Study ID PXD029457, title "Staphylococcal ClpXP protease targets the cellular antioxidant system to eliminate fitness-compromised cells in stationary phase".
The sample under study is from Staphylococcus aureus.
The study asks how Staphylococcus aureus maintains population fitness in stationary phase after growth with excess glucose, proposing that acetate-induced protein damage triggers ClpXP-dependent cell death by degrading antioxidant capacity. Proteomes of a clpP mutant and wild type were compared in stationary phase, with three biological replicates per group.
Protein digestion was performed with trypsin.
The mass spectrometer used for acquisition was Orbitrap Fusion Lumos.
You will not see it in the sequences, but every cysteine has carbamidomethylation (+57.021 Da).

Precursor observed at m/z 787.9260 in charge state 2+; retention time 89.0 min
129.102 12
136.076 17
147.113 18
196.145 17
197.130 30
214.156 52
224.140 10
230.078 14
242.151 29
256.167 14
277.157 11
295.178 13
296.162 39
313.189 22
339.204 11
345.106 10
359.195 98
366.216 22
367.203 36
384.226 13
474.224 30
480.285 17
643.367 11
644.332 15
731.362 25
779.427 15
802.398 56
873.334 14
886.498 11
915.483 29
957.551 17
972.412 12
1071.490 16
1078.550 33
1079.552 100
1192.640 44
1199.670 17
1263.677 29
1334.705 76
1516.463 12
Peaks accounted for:
147.113,y1 +K
359.195,y3 +PD
474.224,y4 +D
644.332,y6 +GI
731.362,y7 +S
802.398,y8 +A
915.483,y9 +L
1078.550,y10 +Y
242.151,b2 +QL
313.189,b3 +A
384.226,b4 +A
129.102,y1-H2O
224.140,b2-H2O
295.178,b3-H2O
296.162,b3-NH3
366.216,b4-H2O
367.203,b4-NH3
480.285,b5-NH3
214.156,a2
256.167,internal LAA
277.157,internal IY
136.076,Imm-Y
Peptide call: QLAAIYLASGIDPDK, secure
Modifications: none
Elemental formula: C71H115N17O23
Explained intensity: 57%
Bonds covered: 11 of 14
Taxon: Staphylococcus aureus
Observed mass: 1573.837 Da
Order not shown by the fragments: Q1-L2, G10-I11, P13-D14